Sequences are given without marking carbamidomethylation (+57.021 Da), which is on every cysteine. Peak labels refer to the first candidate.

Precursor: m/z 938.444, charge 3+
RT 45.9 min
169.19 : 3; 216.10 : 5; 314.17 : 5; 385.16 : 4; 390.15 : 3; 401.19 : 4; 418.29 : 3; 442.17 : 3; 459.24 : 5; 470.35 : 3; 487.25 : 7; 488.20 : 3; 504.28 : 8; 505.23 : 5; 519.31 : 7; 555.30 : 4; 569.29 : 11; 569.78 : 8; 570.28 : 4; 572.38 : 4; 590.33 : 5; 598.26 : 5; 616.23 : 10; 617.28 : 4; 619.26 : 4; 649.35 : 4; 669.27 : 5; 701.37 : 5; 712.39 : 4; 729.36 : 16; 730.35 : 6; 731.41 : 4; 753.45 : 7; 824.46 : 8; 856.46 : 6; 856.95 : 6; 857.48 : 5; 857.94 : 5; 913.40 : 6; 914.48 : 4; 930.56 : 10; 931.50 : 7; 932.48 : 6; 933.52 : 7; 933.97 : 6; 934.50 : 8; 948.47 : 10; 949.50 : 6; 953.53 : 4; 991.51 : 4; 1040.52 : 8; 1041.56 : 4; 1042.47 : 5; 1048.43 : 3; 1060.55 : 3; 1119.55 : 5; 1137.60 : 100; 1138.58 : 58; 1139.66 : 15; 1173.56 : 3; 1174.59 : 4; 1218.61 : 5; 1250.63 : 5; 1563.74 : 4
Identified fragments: y(4) 418.29, y(5) 519.31, y(6) 590.33, y(7) 753.45, y(8) 824.46, y(9) 953.53, y(10) 1040.52, y(11) 1137.60, y(11)²⁺ 569.29, y(12) 1250.63, y(18)²⁺ 933.52, b(4) 390.15, b(5) 504.28, b(9) 948.47, b(15) 1563.74, y(6)-H2O 572.38, y(11)-H2O 1119.55, b(5)-NH3 487.25, b(9)-H2O 930.56, b(5)-NH3 M+1 488.20, b(9) M+1 949.50, y(10) M+1 1041.56, y(11) M+1 1138.58
Hits:
1. GFNANPFSIPDGMSQIPSEAYATAEAK, probability 90%
Formula: C124H185N31O42S

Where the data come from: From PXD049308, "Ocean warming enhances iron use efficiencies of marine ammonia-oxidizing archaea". Material from Nitrosopumilus maritimus SCM1 was analysed. Experimental condition: strain: SCM1; material: whole cells; medium: trace metal clean medium with 1 mM ammonia. Digestion was done with trypsin. The data come from Orbitrap Fusion. MS2 resolution: low (0.5 m/z tolerance).